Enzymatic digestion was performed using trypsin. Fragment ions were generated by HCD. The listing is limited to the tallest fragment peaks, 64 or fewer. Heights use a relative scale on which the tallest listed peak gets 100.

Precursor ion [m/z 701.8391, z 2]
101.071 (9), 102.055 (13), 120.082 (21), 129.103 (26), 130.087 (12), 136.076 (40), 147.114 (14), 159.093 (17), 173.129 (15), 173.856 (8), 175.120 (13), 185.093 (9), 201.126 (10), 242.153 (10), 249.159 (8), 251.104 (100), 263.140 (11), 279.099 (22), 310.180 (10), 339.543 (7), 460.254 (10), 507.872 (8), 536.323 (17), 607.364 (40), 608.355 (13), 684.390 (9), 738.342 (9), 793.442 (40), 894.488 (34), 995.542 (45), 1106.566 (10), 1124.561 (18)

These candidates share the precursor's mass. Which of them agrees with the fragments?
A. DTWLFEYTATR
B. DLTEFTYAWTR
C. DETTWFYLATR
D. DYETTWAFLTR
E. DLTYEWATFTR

D, that is, DYETTWAFLTR. Matched b and y ions per candidate: 1 for A, 1 for B, 1 for C, 7 for D and 1 for E.

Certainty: 0.99
Fragment ions:
- imm E, 102.055
- imm F, 120.082
- imm Y, 136.076
- imm W, 159.093
- y1, 175.120
- a2, 251.104
- b2, 279.099
- y4, 536.323
- y5, 607.364
- y6, 793.442
- y7, 894.488
- y8, 995.542
- y9-H2O, 1106.566